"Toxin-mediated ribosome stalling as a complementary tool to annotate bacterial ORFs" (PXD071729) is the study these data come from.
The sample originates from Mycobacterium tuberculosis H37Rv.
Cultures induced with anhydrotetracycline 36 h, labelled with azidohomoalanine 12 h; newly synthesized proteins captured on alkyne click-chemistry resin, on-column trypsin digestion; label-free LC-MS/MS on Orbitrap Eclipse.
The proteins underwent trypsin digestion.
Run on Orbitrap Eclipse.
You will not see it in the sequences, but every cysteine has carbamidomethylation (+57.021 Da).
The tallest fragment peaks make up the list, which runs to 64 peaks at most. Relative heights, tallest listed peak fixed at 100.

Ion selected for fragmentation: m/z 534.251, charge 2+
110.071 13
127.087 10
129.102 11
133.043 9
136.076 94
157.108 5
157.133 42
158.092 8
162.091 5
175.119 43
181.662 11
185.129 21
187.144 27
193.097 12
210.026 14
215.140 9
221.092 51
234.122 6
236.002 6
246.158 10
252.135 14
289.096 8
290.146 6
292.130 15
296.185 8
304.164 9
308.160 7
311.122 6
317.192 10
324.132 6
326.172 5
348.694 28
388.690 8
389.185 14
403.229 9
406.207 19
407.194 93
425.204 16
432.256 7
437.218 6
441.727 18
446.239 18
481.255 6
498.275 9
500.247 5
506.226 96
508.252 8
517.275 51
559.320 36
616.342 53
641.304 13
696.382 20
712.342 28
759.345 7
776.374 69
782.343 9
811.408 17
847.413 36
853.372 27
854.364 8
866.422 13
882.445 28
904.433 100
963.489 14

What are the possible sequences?
YGACVNVER
Confidence in the match: 0.99
Lower-ranked matches: -

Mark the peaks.
Imm-C(cam)	133.043
Imm-Y	136.076
y(1)-H2O	157.108
y(1)-NH3	158.092
y(1)	175.119
a(2)	193.097
b(2)	221.092
internal GAC	289.096
b(3)	292.130
y(2)	304.164
y(6)++	388.690
y(3)	403.229
y(4)-NH3	500.247
y(4)	517.275
y(5)	616.342
y(6)-NH3	759.345
y(6)	776.374
y(7)	847.413
y(8)	904.433
Probably co-isolated: ALADHIEAAR (2+, m/z 533.79): b(2) 185.129, y(2) 246.158, y(3) 317.192, y(4) 446.239, b(5) 508.252, y(5) 559.320, y(6) 696.382, y(7) 811.408, y(8) 882.445